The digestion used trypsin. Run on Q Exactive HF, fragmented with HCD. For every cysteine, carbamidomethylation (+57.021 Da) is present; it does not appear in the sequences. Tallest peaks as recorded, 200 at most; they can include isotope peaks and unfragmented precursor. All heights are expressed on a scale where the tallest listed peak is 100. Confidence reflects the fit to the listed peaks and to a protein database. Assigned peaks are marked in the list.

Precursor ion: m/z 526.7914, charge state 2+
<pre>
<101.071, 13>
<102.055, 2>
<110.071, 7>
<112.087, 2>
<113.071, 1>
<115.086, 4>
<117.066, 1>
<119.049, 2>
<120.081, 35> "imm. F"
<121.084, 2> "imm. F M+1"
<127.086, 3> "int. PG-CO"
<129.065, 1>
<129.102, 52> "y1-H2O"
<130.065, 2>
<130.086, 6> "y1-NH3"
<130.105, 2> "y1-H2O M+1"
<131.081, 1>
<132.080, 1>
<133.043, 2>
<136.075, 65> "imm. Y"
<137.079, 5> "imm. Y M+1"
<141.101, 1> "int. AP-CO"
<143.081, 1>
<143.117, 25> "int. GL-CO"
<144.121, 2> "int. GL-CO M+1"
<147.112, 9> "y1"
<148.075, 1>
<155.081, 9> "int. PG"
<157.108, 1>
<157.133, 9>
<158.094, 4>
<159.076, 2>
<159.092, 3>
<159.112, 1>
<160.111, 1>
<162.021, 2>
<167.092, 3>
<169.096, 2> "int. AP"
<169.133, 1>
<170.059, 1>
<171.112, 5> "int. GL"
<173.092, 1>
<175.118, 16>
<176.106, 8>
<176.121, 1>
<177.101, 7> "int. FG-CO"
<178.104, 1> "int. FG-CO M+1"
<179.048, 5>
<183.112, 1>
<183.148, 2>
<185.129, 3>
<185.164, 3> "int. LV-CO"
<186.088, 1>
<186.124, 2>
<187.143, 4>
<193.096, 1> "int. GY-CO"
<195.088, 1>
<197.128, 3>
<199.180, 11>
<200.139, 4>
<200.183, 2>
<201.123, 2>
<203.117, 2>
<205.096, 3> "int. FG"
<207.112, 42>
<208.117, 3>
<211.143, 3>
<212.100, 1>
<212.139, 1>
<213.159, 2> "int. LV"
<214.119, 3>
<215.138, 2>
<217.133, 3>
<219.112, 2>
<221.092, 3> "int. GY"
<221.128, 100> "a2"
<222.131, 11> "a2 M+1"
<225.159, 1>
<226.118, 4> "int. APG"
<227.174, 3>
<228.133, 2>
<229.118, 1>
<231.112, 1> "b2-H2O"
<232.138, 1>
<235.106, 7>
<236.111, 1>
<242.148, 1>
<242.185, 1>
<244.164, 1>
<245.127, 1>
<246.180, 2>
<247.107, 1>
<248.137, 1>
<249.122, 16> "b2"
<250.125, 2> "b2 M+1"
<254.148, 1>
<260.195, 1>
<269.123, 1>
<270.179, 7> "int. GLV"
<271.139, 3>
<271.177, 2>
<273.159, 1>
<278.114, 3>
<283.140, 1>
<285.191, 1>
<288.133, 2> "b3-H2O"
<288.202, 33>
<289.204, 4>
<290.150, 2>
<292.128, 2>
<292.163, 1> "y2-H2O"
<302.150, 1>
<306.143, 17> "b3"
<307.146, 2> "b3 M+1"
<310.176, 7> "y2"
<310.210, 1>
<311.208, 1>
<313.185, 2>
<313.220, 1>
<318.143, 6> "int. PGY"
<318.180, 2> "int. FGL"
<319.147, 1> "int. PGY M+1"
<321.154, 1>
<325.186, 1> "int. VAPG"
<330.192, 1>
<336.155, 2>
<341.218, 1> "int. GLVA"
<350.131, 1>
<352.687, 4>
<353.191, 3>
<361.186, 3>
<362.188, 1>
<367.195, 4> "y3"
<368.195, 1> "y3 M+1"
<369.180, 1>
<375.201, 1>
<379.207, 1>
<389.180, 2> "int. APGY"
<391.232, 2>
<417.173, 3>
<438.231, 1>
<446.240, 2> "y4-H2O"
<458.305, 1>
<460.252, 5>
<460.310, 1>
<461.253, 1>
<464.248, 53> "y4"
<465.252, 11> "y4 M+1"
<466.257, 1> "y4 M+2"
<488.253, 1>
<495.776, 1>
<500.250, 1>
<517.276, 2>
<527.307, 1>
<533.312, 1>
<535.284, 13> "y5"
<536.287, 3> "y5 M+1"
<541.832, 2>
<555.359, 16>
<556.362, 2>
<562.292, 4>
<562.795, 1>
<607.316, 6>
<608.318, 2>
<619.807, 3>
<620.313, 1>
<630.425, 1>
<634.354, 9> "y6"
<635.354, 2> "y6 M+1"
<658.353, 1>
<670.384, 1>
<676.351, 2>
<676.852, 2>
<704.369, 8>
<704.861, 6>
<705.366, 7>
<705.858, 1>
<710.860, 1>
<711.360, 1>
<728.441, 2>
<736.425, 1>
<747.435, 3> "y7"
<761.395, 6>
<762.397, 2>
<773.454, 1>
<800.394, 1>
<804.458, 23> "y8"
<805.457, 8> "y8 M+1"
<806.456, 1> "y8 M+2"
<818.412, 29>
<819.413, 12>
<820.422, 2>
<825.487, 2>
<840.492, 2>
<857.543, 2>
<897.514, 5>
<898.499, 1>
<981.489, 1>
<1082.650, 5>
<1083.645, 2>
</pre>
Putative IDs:
1. TFGLVAPGYK [99%]
Modified residues: none; Elemental formula: C51H77N11O13; Precursor mass error: -1.9 ppm; Share of listed intensity explained: 55%; Bonds covered: 8 of 9; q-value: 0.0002